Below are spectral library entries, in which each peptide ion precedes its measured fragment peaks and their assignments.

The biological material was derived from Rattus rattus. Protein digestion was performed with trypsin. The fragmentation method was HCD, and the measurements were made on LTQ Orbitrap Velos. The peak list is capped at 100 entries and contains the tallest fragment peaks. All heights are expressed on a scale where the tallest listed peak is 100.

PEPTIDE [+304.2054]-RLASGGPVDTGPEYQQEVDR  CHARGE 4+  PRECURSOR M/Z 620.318
101.0711 3 Q immonium
102.0548 2 E immonium
127.0867 2 int(GP-28)
136.0757 24 Y immonium
141.0940 4
143.1007 4
145.1076 3
147.1093 4
155.0816 4 int(GP)
158.0928 3 y1-17
169.1325 2
175.1190 23 y1
181.0966 2
199.0712 4
199.1077 9 int(PE-28)
201.1835 6
203.1835 2
219.1943 5
221.1944 2
227.1023 14 int(PE)
240.0963 3
256.0901 2
273.1185 4 y2-17
284.1230 5 int(GPE)
290.1457 6 y2
292.1300 3 int(YQ)
305.2096 5 tag ion
312.1550 2 int(PVD)
378.6858 3 y6-18(2+)
389.2140 7 y3
390.1637 2 int(PEY)
390.2985 3
395.2489 2 b5(2+)
408.2444 1
409.7581 2
418.2931 17
420.2339 4
423.7568 48 b6(2+)
423.9097 2
429.0884 13
435.3218 4
445.1200 100
445.2407 3
445.2554 3
447.0988 2
458.2881 2
472.2830 18 b7(2+)
489.2502 2
507.2663 5
507.8203 12
518.2587 10 y4
521.8170 20 b8(2+)
530.3311 2
533.3201 53
543.7630 1
558.3542 2
570.3271 2 b9-18(2+)
574.3429 2
578.8278 2
579.3312 43 b9(2+)
582.2690 3 y9(2+)
590.3552 2
592.3577 23
602.3418 16
607.8495 3
608.3408 2
627.3534 2
628.3025 2 y5-18
629.2900 6 y5-17
629.8533 6 b10(2+)
635.3655 2
636.3507 4
645.4362 2 b3
646.3162 14 y5
649.3611 11 b11-18(2+)
658.3653 15 b11(2+)
659.3575 1
680.5956 2
707.3995 1
756.3596 4 y6-18
757.3396 6 y6-17
771.4109 7 b13(2+)
774.3699 11 y6
789.4888 2 b5
829.4780 2 b6-17
846.5048 21 b6
920.4560 2
937.4352 16 y7
1014.6389 4 a8
1042.6337 3 b8
1043.6229 3 b8 M+1
1048.4694 3 y8-18
1049.4570 4 y8-17
1066.4751 5 y8
1157.6521 4 b9
1158.6763 2
1163.5270 3 y9
1507.6217 2
1514.4204 2
1517.0314 3
Probability: 0.99

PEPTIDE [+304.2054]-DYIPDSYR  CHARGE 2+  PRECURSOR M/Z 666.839
101.4936 3
110.0711 14
112.0868 3 R-17 immonium
136.0754 15 Y immonium
139.0863 2
141.0938 4
143.1008 3
145.1078 4
147.1091 4
149.1160 2
157.1072 2 y1-18
158.0920 11 y1-17
159.1038 2
161.1105 2
163.1106 2
175.1186 44 y1
185.0922 2 int(PD-28)
201.1835 19
203.1831 13
205.1898 6
206.0919 3
213.0865 9 int(PD)
219.0791 3
219.1938 7
221.1937 4
223.1072 13 int(SY-28)
251.1020 9 int(SY)
253.0928 4
272.1230 2
279.0973 3
282.1066 4 int(PDS-18)
300.1182 14 int(PDS)
305.2090 3 tag ion
319.1491 2 y5(2+)
321.1547 8 y2-17
322.2347 4
335.1138 2
337.1209 4
338.1817 6 y2
348.1187 2
365.1156 2
390.1758 3
393.7769 2
395.2029 2
407.2030 4 y3-18
408.1858 6 y3-17
417.1759 7
419.2353 3
420.2354 82 b1
425.2132 100 y3
429.0882 2
435.1866 6
444.2921 3
444.8932 10
445.1200 19
450.2035 2
463.1808 5 int(PDSY)
480.2073 4
492.2567 5
523.2132 5 y4-17
530.3243 8
540.2389 4 y4
555.3038 18 a2
557.3655 2
565.8425 2
577.2599 6
582.3022 2
583.2980 46 b2
602.2555 4
603.2437 2
605.3410 2
619.2794 2 y5-18
620.2661 25 y5-17
623.3558 11
637.2929 37 y5
650.3743 2
673.4640 2
692.3713 4
696.3819 24 b3
737.4111 3
750.3759 9 y6
886.4509 2
895.4282 2 y7-18
908.4609 6 b5
913.4388 49 y7
993.4261 2
1001.4749 2
1010.4586 2
1011.4426 4
1028.4668 37
1112.4810 2
1114.4855 4
1168.5510 2
1170.5502 2
1184.5504 2
1186.5625 5
1188.5687 6
1190.5712 5
1192.5787 3
1245.7104 2
Probability: 0.99